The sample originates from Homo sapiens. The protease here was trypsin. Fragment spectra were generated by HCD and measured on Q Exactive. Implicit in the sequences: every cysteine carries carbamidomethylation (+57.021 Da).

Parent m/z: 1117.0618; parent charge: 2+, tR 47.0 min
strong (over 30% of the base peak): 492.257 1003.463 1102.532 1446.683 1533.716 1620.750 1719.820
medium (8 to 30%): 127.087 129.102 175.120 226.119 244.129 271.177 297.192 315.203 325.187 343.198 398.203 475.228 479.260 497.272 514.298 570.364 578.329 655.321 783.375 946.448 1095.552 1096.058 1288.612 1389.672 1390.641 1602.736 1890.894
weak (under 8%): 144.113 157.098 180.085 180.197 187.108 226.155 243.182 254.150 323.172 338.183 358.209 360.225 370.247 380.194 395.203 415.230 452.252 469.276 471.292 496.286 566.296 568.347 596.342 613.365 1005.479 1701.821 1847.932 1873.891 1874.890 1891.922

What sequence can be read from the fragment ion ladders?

The neutral mass calculated from the precursor m/z 1117.0618 and charge 2+ is 2232.109 Da.

y-ion series, C-terminus onward, starting at 19.018 (water plus a proton):
y1 175.120: +156.102 = R
y2 338.183: +163.063 = Y
y3 395.203: +57.020 = G
y4 492.257: +97.054 = P
y5 655.321: +163.064 = Y
y6 783.375: +128.054 = Q
y7 946.448: +163.073 = Y
y8 1003.463: +57.015 = G
y9 1102.532: +99.069 = V
y10 1288.612: +186.080 = W
y11 1389.672: +101.060 = T
y12 1446.683: +57.011 = G
y13 1533.716: +87.033 = S
y14 1620.750: +87.034 = S
y15 1719.820: +99.070 = V
Remaining mass between the last y ion and MH+: 513.30 = residues left unassigned

Start at 1.007 (a proton) and follow the b series from the N-terminus:
b? 157.098: +156.091 = a gap, perhaps R, or G + V
b? 244.129: +87.031 = S
b? 343.198: +99.069 = V
b? 514.298: +171.100 = K(+43.01)
b? 613.365: +99.067 = V

The steps fix (156.091 Da)SVK(carb)VSSGTWVGYQYPGYR, where a mass stands for residues that they leave open.

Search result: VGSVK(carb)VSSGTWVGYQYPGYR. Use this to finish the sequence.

- VG: calculated 156.090, observed 156.091
Its calculated mass is 2232.096 Da, and the precursor gives 2232.109.

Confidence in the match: 0.90
Assignments: a2 at 129.10; b2 at 157.10; y1 at 175.12; internal-SV at 187.11; b3-H2O at 226.12; internal-VK(carb)-CO at 243.18; b3 at 244.13; internal-VK(carb) at 271.18; a4 at 315.20; b4-H2O at 325.19; y2 at 338.18; b4 at 343.20; internal-SVK(carb) at 358.21; internal-VK(carb)V at 370.25; y3 at 395.20; internal-GSVK(carb) at 415.23; y4-NH3 at 475.23; y4 at 492.26; b5-H2O at 496.29; b5-NH3 at 497.27; b5 at 514.30; b11++ at 566.30; b6-NH3 at 596.34; b6 at 613.37; y5 at 655.32; y6 at 783.38; y7 at 946.45; y8 at 1003.46; y9 at 1102.53; y10 at 1288.61; y11 at 1389.67; y12 at 1446.68; y13 at 1533.72; y14-H2O at 1602.74; y14 at 1620.75; y15-H2O at 1701.82; y15 at 1719.82; y16-NH3 at 1873.89; y16-NH3 iso1 at 1874.89; y16 at 1890.89